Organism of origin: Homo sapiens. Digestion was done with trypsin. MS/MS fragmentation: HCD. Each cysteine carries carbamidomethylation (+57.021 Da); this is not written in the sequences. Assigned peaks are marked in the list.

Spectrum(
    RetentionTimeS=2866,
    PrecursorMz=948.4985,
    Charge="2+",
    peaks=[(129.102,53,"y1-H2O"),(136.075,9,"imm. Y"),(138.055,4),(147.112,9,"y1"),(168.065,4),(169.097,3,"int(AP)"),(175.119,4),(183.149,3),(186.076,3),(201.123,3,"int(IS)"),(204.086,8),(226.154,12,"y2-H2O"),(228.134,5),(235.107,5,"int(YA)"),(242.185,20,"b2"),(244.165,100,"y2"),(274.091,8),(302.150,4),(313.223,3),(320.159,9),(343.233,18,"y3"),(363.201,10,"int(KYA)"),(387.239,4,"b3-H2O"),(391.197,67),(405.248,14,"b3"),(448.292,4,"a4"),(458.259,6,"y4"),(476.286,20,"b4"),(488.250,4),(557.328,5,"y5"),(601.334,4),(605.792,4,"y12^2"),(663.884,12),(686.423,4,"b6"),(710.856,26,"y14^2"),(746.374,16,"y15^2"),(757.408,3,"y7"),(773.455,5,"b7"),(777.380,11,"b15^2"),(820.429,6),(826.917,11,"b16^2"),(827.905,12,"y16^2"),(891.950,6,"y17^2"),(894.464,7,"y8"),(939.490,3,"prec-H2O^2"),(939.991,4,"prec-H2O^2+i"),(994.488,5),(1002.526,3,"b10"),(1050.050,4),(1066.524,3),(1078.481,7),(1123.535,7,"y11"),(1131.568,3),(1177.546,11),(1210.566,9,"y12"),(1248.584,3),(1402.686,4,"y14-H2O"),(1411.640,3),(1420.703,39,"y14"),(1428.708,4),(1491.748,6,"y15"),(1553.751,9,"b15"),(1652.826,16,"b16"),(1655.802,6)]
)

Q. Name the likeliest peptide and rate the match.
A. IKYAPISGGDHAEVDVPK (confident)

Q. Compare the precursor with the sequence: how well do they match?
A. The m/z should be 948.4967 in theory, so the error is +1.9 ppm.

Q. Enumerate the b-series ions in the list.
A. b2, b3, b4, b6, b7, b10, b15 and b16.

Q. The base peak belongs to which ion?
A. Assignment for m/z 244.165: y2, i.e. the last 2 residues (PK), charge 1+.